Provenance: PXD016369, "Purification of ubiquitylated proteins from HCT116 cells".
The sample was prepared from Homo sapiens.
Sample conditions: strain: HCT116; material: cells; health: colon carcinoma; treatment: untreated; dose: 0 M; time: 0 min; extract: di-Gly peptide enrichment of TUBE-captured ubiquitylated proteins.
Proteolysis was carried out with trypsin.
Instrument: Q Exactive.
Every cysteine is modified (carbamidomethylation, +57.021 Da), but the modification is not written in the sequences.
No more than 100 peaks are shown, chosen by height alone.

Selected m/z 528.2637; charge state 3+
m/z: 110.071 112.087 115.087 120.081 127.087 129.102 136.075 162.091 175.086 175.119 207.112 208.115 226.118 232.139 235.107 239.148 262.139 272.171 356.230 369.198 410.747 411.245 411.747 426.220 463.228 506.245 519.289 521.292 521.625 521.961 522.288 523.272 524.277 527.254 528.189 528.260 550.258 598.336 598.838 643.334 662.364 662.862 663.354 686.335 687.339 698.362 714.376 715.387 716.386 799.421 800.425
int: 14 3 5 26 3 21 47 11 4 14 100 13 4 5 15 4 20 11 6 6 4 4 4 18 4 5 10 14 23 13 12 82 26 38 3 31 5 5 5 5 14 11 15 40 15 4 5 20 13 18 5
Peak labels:
  175.119 y1
  232.139 y2
  369.198 y3
  426.220 y4
  523.272 y5
  262.139 y5++
  686.335 y6
  799.421 y7
  235.107 b2
  506.245 y5-NH3
  207.112 a2
  528.260 parent+++
  356.230 int K[GG]I
  463.228 int GYK[GG]
  519.289 int YK[GG]I
  550.258 int SGYK[GG]
  110.071 imm(H)
  112.087 imm(R-NH3)
  120.081 imm(F)
  136.075 imm(Y)
  208.115 a2 isotope
  524.277 y5 isotope
  687.339 y6 isotope
  800.425 y7 isotope
Candidates, best first:
  SFSGYK[GG]IYPGHGR (very high, 99%)
Elemental formula: C72H103N21O20
Calculated mass: 1581.7688 Da
Mass error: +0.3 ppm
Cleavages seen: 8 of 12
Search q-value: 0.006
Taxon: Homo sapiens
Precursor neutral mass: 1581.769 Da
Specificity: one end was not made by the enzyme
Stretches of unproven order: S1-F2, S3-K6